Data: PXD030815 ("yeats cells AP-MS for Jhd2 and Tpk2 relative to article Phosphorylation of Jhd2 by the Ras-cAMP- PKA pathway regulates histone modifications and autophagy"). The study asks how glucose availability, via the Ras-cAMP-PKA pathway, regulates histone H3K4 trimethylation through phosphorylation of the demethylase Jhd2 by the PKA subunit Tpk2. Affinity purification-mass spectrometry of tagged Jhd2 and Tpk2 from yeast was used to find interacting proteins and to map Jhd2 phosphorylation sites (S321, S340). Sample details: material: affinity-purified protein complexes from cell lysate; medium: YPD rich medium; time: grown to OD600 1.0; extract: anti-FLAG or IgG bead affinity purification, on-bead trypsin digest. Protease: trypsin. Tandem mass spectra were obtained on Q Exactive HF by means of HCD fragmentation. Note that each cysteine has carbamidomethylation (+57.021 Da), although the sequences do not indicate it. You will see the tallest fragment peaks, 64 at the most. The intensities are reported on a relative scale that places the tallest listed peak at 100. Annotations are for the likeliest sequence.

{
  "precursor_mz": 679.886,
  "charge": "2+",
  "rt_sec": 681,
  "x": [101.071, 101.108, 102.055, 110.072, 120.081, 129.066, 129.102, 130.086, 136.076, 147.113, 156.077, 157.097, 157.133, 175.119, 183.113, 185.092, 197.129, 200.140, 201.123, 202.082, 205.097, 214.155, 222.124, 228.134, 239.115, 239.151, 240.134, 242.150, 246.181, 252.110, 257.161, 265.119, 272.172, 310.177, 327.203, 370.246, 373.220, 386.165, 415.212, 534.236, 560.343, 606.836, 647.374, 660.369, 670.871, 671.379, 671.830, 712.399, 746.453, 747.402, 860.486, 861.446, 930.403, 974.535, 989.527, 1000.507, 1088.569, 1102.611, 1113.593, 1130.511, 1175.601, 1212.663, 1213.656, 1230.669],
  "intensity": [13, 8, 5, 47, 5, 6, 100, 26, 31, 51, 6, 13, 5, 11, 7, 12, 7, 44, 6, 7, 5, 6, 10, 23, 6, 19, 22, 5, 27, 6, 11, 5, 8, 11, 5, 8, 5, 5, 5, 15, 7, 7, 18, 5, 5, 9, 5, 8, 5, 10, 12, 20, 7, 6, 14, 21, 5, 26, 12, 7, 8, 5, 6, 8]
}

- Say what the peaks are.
  147.113	y1
246.181	y2
560.343	y5
647.374	y6
860.486	y8
989.527	y9
1102.611	y10
1230.669	y11
257.161	b2
370.246	b3
712.399	b6
1000.507	b9
1113.593	b10
1212.663	b11
606.836	b11++
129.102	y1-H2O
130.086	y1-NH3
239.151	b2-H2O
240.134	b2-NH3
101.108	a1
671.379	prec-NH3++
327.203	internal NIV
101.071	immonium Q
102.055	immonium E
1213.656	b11 13C

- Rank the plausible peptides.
  #1 KQLENVSSNIVK: confident, 99%

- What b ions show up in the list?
  b2, b3, b6, b9, b10 and b11.

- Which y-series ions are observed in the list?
  y1, y2, y5, y6, y8, y9, y10 and y11.

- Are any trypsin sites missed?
  Uncut after K1; total 1.